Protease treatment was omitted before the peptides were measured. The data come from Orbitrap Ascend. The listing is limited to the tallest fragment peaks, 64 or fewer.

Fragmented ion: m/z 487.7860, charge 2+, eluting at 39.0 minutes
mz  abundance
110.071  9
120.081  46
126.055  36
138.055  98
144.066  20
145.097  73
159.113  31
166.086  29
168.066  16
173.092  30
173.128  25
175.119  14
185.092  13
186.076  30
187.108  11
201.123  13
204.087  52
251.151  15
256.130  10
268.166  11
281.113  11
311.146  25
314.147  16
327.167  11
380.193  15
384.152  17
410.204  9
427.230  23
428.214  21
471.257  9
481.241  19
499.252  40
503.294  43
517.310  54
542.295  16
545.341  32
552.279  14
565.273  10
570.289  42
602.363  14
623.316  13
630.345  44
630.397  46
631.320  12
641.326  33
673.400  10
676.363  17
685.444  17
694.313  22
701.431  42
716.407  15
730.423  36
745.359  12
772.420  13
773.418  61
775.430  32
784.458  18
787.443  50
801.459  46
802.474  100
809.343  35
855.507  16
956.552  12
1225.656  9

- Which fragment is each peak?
  175.119 (y(1)) | 517.310 (y(4)) | 630.397 (y(5)) | 701.431 (y(6)) | 802.474 (y(7)) | 173.092 (b(2)) | 855.507 (y(8)-H2O) | 256.130 (b(3)-H2O) | 327.167 (b(4)-H2O) | 145.097 (a(2))

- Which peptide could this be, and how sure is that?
  TATAITIQR
Confidence: 0.99
Other contenders: none in contention

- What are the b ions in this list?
  b2.

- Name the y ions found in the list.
  y1, y4, y5, y6 and y7.

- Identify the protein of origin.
  Ferroportin (SLC40A1, Q9NP59), residues 148 to 156.

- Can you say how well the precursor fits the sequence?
  The computed m/z is 487.7851; the error is therefore +1.8 ppm.